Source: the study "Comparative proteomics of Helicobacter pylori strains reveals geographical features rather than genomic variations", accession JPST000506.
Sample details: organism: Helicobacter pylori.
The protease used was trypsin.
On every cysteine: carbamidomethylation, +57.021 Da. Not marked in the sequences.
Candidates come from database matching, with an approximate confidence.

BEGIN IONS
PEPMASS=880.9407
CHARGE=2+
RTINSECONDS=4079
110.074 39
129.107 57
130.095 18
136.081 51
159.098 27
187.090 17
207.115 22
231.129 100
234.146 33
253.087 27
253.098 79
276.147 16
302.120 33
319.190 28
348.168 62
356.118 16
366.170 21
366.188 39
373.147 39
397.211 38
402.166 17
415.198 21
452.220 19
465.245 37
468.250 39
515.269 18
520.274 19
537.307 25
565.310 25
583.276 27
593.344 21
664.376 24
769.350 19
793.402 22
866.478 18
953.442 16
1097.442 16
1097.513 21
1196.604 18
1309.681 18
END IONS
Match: AKHDLVGSALWDAYSK (confidence 99%)
Elemental formula: C80H121N21O24
Monoisotopic mass: 1759.8893 Da
Precursor mass error: -12.8 ppm
Bond coverage: 9 of 15
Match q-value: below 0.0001
Neutral mass: 1759.867 Da
Stretches of unproven order: A1-D4, G7-S8, A9-L10, S15-K16
What each peak is:
- immonium H, 110.074
- y2, 234.146
- b3-H2O, 319.190
- internal WDA, 373.147
- y3, 397.211
- internal LWD, 415.198
- b4, 452.220
- internal HDLV, 465.245
- y4, 468.250
- a5, 537.307
- b5, 565.310
- y5, 583.276
- b6, 664.376
- y6, 769.350
- y8, 953.442
- y10, 1097.513
- y11, 1196.604
- y12, 1309.681